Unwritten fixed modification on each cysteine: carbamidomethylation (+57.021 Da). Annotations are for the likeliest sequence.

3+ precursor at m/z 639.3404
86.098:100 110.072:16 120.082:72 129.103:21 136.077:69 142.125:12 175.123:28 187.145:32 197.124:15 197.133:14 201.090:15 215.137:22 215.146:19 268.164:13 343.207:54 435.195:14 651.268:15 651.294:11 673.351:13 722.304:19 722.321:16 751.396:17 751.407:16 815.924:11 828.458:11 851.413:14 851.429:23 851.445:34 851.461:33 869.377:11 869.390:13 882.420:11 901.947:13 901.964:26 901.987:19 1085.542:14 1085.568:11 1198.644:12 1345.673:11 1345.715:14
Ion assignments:
343.207: y3
828.458: y7
1085.568: y9
1198.644: y10
1345.715: y11
673.351: y11++
751.407: y13++
815.924: y14++
851.445: y15++
901.964: y16++
215.137: b2
268.164: b3-H2O
187.145: a2
86.098: immonium L/I
120.082: immonium F
Ranking:
  ITAEGVFLEQLEKDPAR (prob. 0.99)
Mods: none
Theoretical neutral mass: 1915.0051 Da
Share of listed intensity explained: 49%
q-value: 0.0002
Precursor neutral mass: 1914.999 Da

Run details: The analysed material came from Streptomyces globisporus. Sample conditions: material: mycelium; setting: rhizosphere isolate of wild medicinal plants; medium: ISP-4 broth; time: 3 days growth; extract: intracellular proteins, tryptic digest. The sample was digested using trypsin. Note that the instrument was TripleTOF 5600.